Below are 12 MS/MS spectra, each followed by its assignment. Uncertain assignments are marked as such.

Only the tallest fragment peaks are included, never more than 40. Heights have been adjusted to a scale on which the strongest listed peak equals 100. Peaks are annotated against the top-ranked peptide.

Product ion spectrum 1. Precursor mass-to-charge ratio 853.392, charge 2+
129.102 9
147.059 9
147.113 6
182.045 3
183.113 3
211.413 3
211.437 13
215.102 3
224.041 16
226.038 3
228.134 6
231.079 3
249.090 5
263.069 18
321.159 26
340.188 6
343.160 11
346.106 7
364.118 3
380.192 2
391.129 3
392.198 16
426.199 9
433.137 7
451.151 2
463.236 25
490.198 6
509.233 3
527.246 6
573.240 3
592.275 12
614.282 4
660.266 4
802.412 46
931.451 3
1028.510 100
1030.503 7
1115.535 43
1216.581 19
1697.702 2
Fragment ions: y1 +K 147.113, y2 +C[+71.0371] 321.159, y3 +A 392.198, y4 +A 463.236, y5 +E 592.275, y7 +PI 802.412, y8 +E 931.451, y9 +P 1028.510, y10 +S 1115.535, y11 +T 1216.581, b3 +AGV 228.134, b4 +D 343.160, b5 +M[+15.9949] 490.198, y1-H2O 129.102, b5-CH4SO 426.199, b6-CH4SO 527.246, b6-H2O 573.240, b7-CH4SO 614.282, b7-H2O 660.266, internal-VD 215.102, internal-M[+15.9949]T-H2O 231.079, internal-M[+15.9949]T 249.090, internal-DM[+15.9949] 263.069, internal-EPI 340.188, internal-DM[+15.9949]T-H2O 346.106, internal-DM[+15.9949]T 364.118, internal-DM[+15.9949]TS 451.151
Matches:
1. AGVDM[+15.9949]TSPEPIEAAC[+71.0371]K, probability 90%
Source protein: Oligopeptidase PepF (pepF, O31605); Location: 636-651; Species: Bacillus subtilis

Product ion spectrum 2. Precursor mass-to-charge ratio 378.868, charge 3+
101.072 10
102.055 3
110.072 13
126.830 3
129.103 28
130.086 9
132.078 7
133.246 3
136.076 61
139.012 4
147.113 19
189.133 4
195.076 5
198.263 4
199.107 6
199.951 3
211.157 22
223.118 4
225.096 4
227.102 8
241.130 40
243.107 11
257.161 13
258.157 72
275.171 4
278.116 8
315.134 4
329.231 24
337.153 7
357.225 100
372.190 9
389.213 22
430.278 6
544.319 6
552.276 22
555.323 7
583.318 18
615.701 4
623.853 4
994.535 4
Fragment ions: y1 +K 147.113, y2 +Q 275.171, y3 +N 389.213, y4 +Y 552.276, b2 +TR 258.157, b3 +V 357.225, b5 +PE 583.318, y1-H2O 129.103, y1-NH3 130.086, y2-H2O 257.161, y3-NH3 372.190, b2-NH3 241.130, a3 329.231, a5 555.323, internal-PE-CO 199.107, internal-PE 227.102, internal-NQ 243.107, Q immonium 101.072, E immonium 102.055, Y immonium 136.076
Matches:
1. TRVPEYNQK, probability 99%
Calculated monoisotopic mass: 1133.5829 Da; Cleavages seen: 6 of 8; Source protein: Putative sigma L-dependent transcriptional regulator YqiR (yqiR, P54529); Location: 177-185; Species: Bacillus subtilis

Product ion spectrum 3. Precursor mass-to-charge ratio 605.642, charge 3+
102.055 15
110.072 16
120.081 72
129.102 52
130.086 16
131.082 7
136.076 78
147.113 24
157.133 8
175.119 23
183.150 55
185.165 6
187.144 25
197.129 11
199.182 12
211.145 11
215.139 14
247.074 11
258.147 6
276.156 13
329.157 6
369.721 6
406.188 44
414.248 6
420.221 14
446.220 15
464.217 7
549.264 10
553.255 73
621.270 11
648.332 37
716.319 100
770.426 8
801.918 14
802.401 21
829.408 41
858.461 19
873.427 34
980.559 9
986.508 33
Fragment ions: y1 +R 175.119, y3 +GC[+71.0371] 406.188, y4 +F 553.255, y5 +Y 716.319, y6 +L 829.408, b2 +KE 258.147, b8 802.401, b9 +A 873.427, b10 +L 986.508, y11-NH3^2 648.332, internal-TL-CO 187.144, internal-TL-H2O 197.129, internal-TL 215.139, E immonium 102.055, F immonium 120.081, Y immonium 136.076
Matches:
1. KEGSTLGEALLYFGC[+71.0371]R, probability 90%
Source protein: Bifunctional cytochrome P450/NADPH--P450 reductase 2 (cypB, O08336); Location: 927-942; Species: Bacillus subtilis

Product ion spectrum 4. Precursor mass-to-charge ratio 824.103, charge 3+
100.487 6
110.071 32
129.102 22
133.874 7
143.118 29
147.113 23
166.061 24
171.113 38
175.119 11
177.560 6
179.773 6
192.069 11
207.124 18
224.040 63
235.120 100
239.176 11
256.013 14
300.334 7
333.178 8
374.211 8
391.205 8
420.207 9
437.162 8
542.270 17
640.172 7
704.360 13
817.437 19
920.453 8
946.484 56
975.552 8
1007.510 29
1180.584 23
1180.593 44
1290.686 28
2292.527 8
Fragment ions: y1 +K 147.113, y3 +GE 333.178, y4 +S 420.207, y7 +ANV 704.360, y8 +I 817.437, y9 +E 946.484, y10^2 +H 542.270, y11 +P 1180.593, b2 +AV 171.113, b10 975.552, b13 +VTD 1290.686, y1-H2O 129.102, a2 143.118, internal-PH-CO 207.124, internal-PH 235.120, internal-PHGV 391.205, H immonium 110.071
Matches:
1. AVLPHGVTTVVTDPHEIANVSGEK, probability 90%
Calculated monoisotopic mass: 2469.2864 Da; Cleavages seen: 10 of 23; Source protein: Adenine deaminase (adeC, P39761); Location: 91-114; Species: Bacillus subtilis

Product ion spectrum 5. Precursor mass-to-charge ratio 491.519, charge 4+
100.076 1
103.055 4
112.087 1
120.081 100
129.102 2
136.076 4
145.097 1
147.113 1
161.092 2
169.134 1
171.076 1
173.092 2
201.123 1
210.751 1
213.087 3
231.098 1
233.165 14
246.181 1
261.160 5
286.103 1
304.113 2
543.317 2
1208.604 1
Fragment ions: y1 +K 147.113, y2 +V 246.181, y5 +PAE 543.317, b2 +FI 261.160, y1-H2O 129.102, a2 233.165, internal-TV 201.123, internal-ET-H2O 213.087, internal-ET 231.098, F immonium 120.081, Y immonium 136.076
Matches:
1. FIETVGTYNPVAKPAEVK, probability 60%

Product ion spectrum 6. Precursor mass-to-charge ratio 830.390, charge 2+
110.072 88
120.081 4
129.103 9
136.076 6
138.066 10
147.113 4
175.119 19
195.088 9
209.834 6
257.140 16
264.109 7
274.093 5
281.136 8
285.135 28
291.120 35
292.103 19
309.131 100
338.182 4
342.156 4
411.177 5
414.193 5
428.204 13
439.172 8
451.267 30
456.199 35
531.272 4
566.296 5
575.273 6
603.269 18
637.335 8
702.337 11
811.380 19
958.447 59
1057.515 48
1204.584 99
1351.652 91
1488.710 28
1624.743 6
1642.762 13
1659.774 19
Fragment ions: y1 +R 175.119, y2 +Y 338.182, y3 +L 451.267, y4 +D 566.296, y5 +A 637.335, y6 +C[+71.0371] 811.380, y7 +F 958.447, y8 +V 1057.515, y9 +F 1204.584, y10 +F 1351.652, y11 +H 1488.710, b3 +NGH 309.131, b4 +F 456.199, b5 +F 603.269, b6 +V 702.337, b3-H2O 291.120, b3-NH3 292.103, b4-NH3 439.172, a3 281.136, a4 428.204, a5 575.273, prec 1659.774, internal-GH 195.088, internal-HF-CO 257.140, internal-HF 285.135, internal-GHF 342.156, internal-HFFV 531.272, H immonium 110.072, F immonium 120.081, Y immonium 136.076
Matches:
1. NGHFFVFC[+71.0371]ADLYR, probability 90%
Source protein: FMN reductase (NADPH) (nfrA1, P39605); Location: 73-85; Species: Bacillus subtilis

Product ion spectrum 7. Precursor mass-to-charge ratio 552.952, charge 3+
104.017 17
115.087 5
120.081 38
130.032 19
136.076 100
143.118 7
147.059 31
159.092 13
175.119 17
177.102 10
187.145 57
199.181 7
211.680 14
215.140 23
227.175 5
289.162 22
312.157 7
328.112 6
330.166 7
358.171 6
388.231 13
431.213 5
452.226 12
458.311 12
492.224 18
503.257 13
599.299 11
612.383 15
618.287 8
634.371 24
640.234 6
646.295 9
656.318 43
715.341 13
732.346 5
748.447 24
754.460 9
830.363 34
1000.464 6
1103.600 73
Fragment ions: y1 +R 175.119, y3 +NY 452.226, y4 +F 599.299, y5 +G 656.318, y6 +C[+71.0371] 830.363, y8 +GL 1000.464, b2 +LT 215.140, y8-NH3^2 492.224, a2 187.145, internal-TLD-H2O 312.157, internal-TLD 330.166, internal-TLDT 431.213, F immonium 120.081, Y immonium 136.076
Matches:
1. LTLDTIGLC[+71.0371]GFNYR, probability 85%

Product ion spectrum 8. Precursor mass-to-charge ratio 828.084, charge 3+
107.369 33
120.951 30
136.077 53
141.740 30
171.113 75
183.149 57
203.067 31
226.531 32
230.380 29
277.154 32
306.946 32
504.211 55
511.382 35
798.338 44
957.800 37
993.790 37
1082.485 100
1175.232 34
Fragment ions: y6 798.338, y9 +GNL 1082.485, b2 +SD 203.067, b5 +MGI 504.211, Y immonium 136.077
Matches:
1. SDMGILYLVPTPIGNLEDMTFR, probability 60%

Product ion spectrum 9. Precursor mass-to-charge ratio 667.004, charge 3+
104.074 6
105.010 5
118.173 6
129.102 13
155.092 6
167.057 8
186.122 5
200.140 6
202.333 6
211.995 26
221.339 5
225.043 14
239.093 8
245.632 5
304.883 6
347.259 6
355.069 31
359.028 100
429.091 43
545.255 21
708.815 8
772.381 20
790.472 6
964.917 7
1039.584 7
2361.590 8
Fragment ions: y5 545.255, b2 +AK 200.140, b8 772.381, y1-H2O 129.102
Matches:
1. AKTEAAEALENVNLPDDAK, probability 60%

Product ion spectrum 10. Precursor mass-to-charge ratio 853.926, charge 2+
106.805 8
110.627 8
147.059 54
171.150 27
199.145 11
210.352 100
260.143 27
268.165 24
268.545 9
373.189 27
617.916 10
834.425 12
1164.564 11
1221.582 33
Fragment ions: y7 834.425, y10 +C[+71.0371]GV 1164.564, y11 +G 1221.582, b2 +VV 199.145, b3 +C[+71.0371] 373.189, a2 171.150
Matches:
1. VVC[+71.0371]IGC[+71.0371]GVTIQTEDK, probability 90%
Source protein: Uncharacterized protein YqeH (yqeH, P54453); Location: 4-18; Species: Bacillus subtilis

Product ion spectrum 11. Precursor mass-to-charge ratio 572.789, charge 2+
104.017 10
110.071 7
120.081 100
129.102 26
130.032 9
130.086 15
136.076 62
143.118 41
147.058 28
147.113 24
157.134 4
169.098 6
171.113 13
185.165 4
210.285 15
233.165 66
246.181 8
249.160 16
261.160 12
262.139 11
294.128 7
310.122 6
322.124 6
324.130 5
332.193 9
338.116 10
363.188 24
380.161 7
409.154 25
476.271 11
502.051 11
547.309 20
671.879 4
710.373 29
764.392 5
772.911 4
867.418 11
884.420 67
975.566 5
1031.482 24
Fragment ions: y1 +K 147.113, y2 +D 262.139, y3 +T 363.188, y4 +L 476.271, y5 +A 547.309, y6 +Y 710.373, y7 +C[+71.0371] 884.420, y8 +F 1031.482, b2 +IF 261.160, y1-H2O 129.102, y1-NH3 130.086, a2 233.165, internal-FC[+71.0371]-CO 294.128, internal-C[+71.0371]Y-CO 310.122, internal-FC[+71.0371] 322.124, internal-C[+71.0371]Y 338.116, internal-C[+71.0371]YA 409.154, F immonium 120.081, Y immonium 136.076
Matches:
1. IFC[+71.0371]YALTDK, probability 90%
Source protein: Gluconokinase (gntK, P12011); Location: 280-288; Species: Bacillus subtilis

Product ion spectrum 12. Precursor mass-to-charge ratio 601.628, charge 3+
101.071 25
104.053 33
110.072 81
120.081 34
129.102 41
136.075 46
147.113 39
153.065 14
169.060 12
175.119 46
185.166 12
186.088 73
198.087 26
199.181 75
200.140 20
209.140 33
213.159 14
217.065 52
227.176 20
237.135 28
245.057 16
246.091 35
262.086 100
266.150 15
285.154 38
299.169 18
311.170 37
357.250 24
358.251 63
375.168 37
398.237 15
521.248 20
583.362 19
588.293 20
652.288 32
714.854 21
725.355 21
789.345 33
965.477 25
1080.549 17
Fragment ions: y1 +R 175.119, y5 521.248, y6 +M 652.288, y7 +H 789.345, y13^2 714.854, b2 +M[Oxidation]N 262.086, b3 +I 375.168, y6-CH4SO 588.293, b2-CH4SO 198.087, b2-NH3 245.057, b3-CH4SO 311.170, internal-NIG 285.154, internal-IGQ 299.169, internal-IGQV 398.237, Q immonium 101.071, M immonium 104.053, H immonium 110.072
Matches:
1. M[Oxidation]NIGQVLELHMGM[Oxidation]AAR, probability 85%
Calculated monoisotopic mass: 1801.8637 Da; Cleavages seen: 6 of 15; Source protein: DNA-directed RNA polymerase subunit beta (rpoB, P37870); Location: 966-981; Species: Bacillus subtilis

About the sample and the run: Species sampled: Bacillus subtilis subsp. subtilis str. 168. Proteolysis was carried out with trypsin. Instrument used: Q Exactive.